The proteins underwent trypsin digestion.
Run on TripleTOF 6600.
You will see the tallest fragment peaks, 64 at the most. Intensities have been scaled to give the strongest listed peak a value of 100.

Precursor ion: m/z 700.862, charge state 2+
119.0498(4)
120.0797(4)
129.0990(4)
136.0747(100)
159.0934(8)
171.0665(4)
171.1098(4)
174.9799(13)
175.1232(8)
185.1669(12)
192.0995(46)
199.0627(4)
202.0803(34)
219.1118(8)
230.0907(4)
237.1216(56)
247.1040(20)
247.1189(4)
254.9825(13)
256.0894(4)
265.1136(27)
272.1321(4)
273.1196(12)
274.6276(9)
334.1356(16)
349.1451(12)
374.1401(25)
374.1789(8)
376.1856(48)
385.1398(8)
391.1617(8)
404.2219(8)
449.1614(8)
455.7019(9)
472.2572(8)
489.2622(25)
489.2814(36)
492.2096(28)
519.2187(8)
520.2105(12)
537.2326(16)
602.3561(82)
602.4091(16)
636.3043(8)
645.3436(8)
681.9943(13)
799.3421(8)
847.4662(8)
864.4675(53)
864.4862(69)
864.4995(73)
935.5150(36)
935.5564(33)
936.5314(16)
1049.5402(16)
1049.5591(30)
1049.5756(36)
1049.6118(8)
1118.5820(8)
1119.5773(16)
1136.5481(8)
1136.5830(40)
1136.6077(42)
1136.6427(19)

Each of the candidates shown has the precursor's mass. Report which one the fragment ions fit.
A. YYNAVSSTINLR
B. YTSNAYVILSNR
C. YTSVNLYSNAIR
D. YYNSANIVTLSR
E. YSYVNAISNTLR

Candidate B. Matched fragment ions of the b and y series: 1 for A, 11 for B, 4 for C, 1 for D and 1 for E.

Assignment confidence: 0.99
Labelled peaks: imm Y = 136.0747; y1 = 175.1232; int(SN) = 202.0803; a2 = 237.1216; b2-H2O = 247.1040; b2 = 265.1136; y2-NH3 = 272.1321; int(SNA) = 273.1196; b3-H2O = 334.1356; int(NAY) = 349.1451; y3 = 376.1856; b4-NH3 = 449.1614; y4-NH3 = 472.2572; y4 = 489.2814; b5-H2O = 519.2187; b5-NH3 = 520.2105; b5 = 537.2326; y5 = 602.3561; b7 = 799.3421; y7-NH3 = 847.4662; y7 = 864.4995; y8 = 935.5150; y8 iso1 = 936.5314; y9 = 1049.5756; y10-H2O = 1118.5820; y10-NH3 = 1119.5773; y10 = 1136.6077